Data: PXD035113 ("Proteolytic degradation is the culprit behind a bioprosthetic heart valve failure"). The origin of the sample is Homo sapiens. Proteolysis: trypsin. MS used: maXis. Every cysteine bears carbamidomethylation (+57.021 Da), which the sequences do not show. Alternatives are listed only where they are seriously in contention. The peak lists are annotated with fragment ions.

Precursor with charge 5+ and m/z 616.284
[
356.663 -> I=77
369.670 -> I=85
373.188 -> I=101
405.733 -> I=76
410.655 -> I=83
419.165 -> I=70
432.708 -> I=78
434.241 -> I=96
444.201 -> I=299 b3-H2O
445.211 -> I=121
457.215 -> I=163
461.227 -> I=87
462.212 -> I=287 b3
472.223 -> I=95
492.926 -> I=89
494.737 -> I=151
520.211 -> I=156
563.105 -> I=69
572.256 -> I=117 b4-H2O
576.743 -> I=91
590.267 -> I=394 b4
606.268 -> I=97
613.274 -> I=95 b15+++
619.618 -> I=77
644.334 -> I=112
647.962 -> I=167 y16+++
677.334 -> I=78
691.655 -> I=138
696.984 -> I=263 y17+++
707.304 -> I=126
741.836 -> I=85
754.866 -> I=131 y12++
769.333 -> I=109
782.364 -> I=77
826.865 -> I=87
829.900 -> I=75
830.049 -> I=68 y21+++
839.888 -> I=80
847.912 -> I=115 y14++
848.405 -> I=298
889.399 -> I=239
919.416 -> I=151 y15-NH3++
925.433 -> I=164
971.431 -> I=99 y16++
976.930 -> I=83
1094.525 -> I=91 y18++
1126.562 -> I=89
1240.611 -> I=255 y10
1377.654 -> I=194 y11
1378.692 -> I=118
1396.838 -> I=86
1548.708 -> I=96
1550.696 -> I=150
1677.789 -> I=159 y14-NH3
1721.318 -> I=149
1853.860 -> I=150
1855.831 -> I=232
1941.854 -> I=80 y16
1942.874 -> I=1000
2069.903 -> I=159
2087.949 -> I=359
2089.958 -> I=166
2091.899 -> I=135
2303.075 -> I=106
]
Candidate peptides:
1) SRW[+31.9898]QEGNVFSCSVMHEALHNHYTQK (possible, 40%)
Measured neutral mass: 3076.384 Da